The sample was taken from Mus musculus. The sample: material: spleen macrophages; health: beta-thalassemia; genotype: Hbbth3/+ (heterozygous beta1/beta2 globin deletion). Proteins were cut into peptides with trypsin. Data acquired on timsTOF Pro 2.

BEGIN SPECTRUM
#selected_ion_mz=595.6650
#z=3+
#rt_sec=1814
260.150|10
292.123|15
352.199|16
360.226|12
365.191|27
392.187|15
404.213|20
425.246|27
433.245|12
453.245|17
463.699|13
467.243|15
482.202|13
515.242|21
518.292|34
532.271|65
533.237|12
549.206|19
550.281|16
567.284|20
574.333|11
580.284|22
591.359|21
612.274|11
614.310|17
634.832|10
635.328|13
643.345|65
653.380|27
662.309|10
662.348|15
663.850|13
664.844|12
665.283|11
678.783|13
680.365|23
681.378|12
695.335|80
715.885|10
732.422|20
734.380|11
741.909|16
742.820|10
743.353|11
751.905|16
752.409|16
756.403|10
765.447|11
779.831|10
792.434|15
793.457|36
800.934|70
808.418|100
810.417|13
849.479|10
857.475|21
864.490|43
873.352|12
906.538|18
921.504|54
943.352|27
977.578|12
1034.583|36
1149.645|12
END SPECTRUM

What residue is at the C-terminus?
Lysine, i.e. K.

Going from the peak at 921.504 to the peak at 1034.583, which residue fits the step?
Gap of 113.079 observed, consistent with residue mass 113.084 for leucine or isoleucine (L/I).

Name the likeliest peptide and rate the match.
AITTLHNLLLYQEGAK
ID confidence: almost certain

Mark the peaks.
404.213	y4
532.271	y5
695.335	y6
808.418	y7
921.504	y8
1034.583	y9
643.345	y11++
800.934	y14++
857.475	y15++
864.490	b8
977.578	b9
515.242	y5-NH3
634.832	y11-NH3++
734.380	b7-NH3
352.199	int TLH
365.191	int LHN
453.245	int TTLH
518.292	int LLYQ
635.328	y11-NH3++ isotope